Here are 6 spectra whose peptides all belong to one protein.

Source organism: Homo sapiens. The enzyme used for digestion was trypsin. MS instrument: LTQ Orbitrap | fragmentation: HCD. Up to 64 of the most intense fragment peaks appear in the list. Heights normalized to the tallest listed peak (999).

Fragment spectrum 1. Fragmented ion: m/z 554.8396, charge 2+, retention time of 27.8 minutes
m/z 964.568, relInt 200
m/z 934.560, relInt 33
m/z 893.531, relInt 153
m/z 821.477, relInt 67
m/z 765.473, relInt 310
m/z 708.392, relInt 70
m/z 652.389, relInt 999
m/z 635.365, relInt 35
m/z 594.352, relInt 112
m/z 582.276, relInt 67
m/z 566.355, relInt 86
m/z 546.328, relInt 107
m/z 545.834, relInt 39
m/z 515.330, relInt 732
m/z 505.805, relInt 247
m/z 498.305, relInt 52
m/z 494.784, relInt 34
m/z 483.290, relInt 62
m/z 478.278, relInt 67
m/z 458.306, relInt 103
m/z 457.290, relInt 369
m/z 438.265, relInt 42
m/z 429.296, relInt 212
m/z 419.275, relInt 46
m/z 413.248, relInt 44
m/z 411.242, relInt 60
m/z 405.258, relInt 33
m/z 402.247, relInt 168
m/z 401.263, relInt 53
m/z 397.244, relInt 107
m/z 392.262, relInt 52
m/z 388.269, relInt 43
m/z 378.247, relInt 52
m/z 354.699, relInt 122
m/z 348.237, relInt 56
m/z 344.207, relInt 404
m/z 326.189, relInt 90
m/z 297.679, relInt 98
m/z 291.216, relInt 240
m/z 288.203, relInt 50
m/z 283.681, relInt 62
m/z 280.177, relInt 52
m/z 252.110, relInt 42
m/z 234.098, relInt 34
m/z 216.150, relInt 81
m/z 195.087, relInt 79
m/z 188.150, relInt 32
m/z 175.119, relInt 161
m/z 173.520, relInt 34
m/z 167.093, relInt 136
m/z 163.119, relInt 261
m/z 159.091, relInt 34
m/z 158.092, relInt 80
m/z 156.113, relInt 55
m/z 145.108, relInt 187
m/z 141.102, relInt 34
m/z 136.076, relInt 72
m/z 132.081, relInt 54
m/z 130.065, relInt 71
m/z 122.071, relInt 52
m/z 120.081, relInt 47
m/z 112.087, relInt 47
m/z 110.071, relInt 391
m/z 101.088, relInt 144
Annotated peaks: 175.119 y(1), 288.203 y(2), 458.306 y(4), 515.330 y(5), 652.389 y(6), 765.473 y(7), 893.531 y(8), 216.150 b(1), 344.207 b(2), 457.290 b(3), 594.352 b(4), 297.679 b(4)(2+), 326.189 b(5)(2+), 708.392 b(6), 354.699 b(6)(2+), 821.477 b(7), 411.242 b(7)(2+), 934.560 b(8), 158.092 y(1)-17, 498.305 y(5)-17, 635.365 y(6)-17, 188.150 a(1), 429.296 a(3), 566.355 a(4), 545.834 parent-18(2+), 546.328 parent-17(2+), 167.093 internal HG-28, 195.087 internal HG, 252.110 internal HGG, 110.071 H immonium, 112.087 R-17 immonium, 145.108 tag ion
First choice: [iTRAQ4plex]-AQIHGGILR (99%)

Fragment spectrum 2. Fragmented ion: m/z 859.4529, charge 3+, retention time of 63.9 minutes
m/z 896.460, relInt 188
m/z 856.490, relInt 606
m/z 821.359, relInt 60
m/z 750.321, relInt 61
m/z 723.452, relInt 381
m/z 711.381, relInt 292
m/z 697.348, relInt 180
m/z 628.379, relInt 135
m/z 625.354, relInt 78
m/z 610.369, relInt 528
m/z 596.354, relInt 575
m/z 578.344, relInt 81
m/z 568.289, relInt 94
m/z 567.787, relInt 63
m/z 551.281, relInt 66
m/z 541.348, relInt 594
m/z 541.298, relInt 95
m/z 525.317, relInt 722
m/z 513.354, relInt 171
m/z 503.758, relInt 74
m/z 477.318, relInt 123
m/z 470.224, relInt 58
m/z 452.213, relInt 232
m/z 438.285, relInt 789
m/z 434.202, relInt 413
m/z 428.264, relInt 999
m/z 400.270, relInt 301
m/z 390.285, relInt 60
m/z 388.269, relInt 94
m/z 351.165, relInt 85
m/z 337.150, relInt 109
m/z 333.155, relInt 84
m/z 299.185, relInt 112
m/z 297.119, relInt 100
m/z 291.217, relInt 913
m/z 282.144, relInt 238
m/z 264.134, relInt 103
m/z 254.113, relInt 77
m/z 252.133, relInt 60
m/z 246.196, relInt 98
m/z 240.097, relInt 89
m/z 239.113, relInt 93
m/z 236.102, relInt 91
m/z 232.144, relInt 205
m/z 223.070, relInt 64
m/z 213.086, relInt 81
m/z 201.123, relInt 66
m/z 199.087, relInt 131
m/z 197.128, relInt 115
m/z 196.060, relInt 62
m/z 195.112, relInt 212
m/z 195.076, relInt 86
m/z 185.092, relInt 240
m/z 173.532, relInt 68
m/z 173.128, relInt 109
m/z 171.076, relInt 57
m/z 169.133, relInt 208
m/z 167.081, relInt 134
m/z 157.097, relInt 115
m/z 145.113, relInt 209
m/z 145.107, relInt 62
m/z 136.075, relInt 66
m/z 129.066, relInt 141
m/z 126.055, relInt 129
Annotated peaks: 291.217 y(1), 438.285 y(2), 525.317 y(3), 596.354 y(4), 711.381 y(5), 896.460 y(7), 232.144 b(1), 428.264 b(3), 541.348 b(4), 628.379 b(5), 856.490 b(7), 578.344 y(4)-18, 503.758 y(8)-18(2+), 567.787 y(9)-18(2+), 610.369 b(5)-18, 723.452 b(6)-18, 400.270 a(3), 513.354 a(4), 157.097 internal PS-28, 167.081 internal PS-18, 169.133 internal PV-28, 173.128 internal IS-28, 185.092 internal PS, 195.112 internal PP, 197.128 internal PV, 201.123 internal IS, 213.086 internal DP, 264.134 internal PPS-18, 282.144 internal PPS, 470.224 internal PPSST, 625.354 internal PVISID
First choice: [iTRAQ4plex]-SPVISIDPPSSTVQQGQDASFK[iTRAQ4plex] (99%)

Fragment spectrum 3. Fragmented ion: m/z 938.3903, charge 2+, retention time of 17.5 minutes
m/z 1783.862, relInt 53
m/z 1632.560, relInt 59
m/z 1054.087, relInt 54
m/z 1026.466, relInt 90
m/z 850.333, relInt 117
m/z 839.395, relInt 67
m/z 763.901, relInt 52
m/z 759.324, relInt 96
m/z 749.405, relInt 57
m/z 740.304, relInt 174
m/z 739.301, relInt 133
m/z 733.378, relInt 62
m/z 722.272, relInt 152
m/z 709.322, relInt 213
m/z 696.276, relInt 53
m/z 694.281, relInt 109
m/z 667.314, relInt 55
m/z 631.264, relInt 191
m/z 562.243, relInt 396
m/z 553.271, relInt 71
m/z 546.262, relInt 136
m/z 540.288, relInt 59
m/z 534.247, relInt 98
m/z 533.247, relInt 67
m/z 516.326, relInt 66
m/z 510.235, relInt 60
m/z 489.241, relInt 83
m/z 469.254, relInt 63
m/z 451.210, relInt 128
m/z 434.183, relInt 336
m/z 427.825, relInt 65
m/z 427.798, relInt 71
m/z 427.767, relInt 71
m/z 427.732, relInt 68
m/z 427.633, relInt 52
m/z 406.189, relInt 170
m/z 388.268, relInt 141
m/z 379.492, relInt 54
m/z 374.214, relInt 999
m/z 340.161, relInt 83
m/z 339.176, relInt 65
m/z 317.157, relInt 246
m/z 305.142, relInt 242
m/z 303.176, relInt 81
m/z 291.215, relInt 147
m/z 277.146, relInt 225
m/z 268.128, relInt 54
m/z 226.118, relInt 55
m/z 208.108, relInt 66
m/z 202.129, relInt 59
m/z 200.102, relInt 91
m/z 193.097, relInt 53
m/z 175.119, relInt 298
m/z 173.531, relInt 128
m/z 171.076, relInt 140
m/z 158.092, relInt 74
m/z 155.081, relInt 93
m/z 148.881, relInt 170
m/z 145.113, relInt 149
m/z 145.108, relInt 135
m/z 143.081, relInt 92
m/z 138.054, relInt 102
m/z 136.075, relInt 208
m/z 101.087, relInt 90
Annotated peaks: 175.119 y(1), 303.176 y(2), 374.214 y(3), 489.241 y(4), 546.262 y(5), 709.322 y(6), 1026.466 y(9), 305.142 b(1), 434.183 b(2), 562.243 b(3), 722.272 b(4), 850.333 b(5), 158.092 y(1)-17, 277.146 a(1), 406.189 a(2), 534.247 a(3), 694.281 a(4), 155.081 internal PG, 200.102 internal AQ, 226.118 internal QP, 136.075 Y immonium, 145.108 tag ion
First choice: [iTRAQ4plex]-C[Carbamidomethyl]EQC[Carbamidomethyl]QPGYYGDAQR (99%)

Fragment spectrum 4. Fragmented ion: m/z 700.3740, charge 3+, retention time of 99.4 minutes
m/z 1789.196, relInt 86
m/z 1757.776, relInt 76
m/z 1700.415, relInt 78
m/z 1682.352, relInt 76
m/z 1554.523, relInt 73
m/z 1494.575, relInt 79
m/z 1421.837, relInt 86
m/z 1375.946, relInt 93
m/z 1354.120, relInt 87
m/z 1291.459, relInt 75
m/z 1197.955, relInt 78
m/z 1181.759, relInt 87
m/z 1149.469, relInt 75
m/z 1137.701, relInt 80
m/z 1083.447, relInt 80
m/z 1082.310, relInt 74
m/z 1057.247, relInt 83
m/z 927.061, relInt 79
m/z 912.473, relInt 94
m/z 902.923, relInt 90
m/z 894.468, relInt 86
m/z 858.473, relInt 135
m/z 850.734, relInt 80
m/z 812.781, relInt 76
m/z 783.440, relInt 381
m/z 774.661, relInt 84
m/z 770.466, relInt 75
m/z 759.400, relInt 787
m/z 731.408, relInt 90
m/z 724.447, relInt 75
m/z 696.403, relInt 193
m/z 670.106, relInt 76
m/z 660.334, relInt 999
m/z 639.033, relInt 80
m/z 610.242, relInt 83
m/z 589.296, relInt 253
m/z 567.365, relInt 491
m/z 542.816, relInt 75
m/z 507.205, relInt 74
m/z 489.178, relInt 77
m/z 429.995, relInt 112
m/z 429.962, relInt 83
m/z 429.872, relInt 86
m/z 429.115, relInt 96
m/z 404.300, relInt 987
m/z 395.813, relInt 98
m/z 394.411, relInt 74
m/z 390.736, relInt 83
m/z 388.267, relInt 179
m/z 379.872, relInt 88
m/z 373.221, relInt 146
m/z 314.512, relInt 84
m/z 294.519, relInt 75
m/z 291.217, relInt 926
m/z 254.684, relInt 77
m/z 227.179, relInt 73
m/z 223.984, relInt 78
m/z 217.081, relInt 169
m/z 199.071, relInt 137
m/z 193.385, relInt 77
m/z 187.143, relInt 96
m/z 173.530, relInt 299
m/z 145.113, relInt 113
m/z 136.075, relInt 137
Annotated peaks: 291.217 y(1), 404.300 y(2), 567.365 y(3), 696.403 y(4), 783.440 y(5), 912.473 y(6), 373.221 b(2), 589.296 b(4), 660.334 b(5), 759.400 b(6), 858.473 b(7), 894.468 y(6)-18, 731.408 a(6), 199.071 internal SE-18, 217.081 internal SE, 136.075 Y immonium
First choice: [iTRAQ4plex]-EVSEAVVDTLESEYLK[iTRAQ4plex] (99%)

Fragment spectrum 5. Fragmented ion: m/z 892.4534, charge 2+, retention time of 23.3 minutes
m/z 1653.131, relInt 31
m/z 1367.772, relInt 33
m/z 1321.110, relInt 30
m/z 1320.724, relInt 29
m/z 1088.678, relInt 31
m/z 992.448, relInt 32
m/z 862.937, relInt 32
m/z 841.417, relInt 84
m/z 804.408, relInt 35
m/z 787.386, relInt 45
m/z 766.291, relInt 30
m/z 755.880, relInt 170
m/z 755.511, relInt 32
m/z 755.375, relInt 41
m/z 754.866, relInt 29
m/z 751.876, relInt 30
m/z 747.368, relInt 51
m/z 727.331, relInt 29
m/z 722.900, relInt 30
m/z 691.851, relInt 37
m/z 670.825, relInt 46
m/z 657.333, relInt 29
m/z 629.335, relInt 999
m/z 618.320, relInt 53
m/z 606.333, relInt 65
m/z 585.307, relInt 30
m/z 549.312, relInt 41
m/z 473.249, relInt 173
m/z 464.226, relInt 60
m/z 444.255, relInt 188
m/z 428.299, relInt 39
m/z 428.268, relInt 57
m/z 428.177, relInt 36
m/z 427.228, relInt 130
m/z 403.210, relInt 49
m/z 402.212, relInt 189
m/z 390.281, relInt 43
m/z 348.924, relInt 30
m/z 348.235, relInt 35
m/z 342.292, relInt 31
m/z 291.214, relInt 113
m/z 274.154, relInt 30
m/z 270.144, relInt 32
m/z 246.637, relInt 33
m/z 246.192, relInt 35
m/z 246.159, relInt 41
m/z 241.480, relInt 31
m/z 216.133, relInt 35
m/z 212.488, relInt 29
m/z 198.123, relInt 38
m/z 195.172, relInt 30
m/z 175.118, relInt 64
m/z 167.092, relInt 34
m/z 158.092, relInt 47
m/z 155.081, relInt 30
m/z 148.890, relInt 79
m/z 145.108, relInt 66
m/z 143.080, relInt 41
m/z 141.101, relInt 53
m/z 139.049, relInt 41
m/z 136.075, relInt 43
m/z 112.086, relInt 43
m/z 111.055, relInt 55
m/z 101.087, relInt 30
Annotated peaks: 175.118 y(1), 444.255 y(4), 629.335 y(6), 841.417 y(8), 691.851 y(12)(2+), 755.880 y(13)(2+), 274.154 b(1), 402.212 b(2), 473.249 b(3), 787.386 b(5), 670.825 b(10)(2+), 754.866 b(12)(2+), 158.092 y(1)-17, 427.228 y(4)-17, 727.331 y(7)-17, 747.368 y(13)-17(2+), 246.159 a(1), 270.144 internal PAT, 112.086 R-17 immonium, 145.108 tag ion, 755.375 b(12)(2+) isotope
First choice: [iTRAQ4plex]-EQAWQRPDGQPATR (99%)

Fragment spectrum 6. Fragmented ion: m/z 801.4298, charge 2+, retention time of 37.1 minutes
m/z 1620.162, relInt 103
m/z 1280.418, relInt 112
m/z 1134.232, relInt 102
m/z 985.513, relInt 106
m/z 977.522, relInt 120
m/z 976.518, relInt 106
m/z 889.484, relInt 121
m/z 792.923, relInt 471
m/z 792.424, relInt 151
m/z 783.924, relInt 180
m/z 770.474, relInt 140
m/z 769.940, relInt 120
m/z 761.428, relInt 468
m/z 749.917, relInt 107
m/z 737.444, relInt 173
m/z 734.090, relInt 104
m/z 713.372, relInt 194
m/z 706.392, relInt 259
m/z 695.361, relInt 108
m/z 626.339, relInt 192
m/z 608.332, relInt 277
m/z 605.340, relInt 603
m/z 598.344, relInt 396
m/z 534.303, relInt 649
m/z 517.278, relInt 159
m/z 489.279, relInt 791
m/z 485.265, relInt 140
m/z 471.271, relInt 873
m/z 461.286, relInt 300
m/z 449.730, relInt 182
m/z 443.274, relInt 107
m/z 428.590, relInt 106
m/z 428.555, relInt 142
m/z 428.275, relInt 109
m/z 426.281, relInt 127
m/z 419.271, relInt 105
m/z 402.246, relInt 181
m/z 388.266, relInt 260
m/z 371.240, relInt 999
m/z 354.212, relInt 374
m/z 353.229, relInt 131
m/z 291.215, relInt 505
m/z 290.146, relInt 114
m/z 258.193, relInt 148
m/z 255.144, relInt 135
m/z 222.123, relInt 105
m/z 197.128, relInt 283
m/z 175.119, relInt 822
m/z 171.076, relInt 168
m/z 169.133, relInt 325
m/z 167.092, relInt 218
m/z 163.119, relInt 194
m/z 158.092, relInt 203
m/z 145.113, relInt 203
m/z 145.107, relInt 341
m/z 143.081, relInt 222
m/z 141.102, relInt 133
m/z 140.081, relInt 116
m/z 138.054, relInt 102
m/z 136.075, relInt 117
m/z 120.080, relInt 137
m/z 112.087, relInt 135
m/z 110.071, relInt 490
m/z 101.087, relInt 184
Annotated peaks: 175.119 y(1), 371.240 y(3), 534.303 y(4), 605.340 y(5), 761.428 y(7), 889.484 y(8), 976.518 y(9), 258.193 b(1), 402.246 b(3), 489.279 b(4), 626.339 b(5), 713.372 b(6), 449.730 b(8)(2+), 158.092 y(1)-17, 353.229 y(3)-18, 354.212 y(3)-17, 517.278 y(4)-17, 471.271 b(4)-18, 608.332 b(5)-18, 695.361 b(6)-18, 461.286 a(4), 598.344 a(5), 792.424 parent-18(2+), 169.133 internal PV-28, 197.128 internal PV, 110.071 H immonium, 112.087 R-17 immonium, 136.075 Y immonium, 145.107 tag ion, 977.522 y(9) isotope
First choice: [iTRAQ4plex]-LSGSHSQGVAYPVR (99%)

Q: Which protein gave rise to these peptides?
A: Basement membrane-specific heparan sulfate proteoglycan core protein (HSPG2, P98160).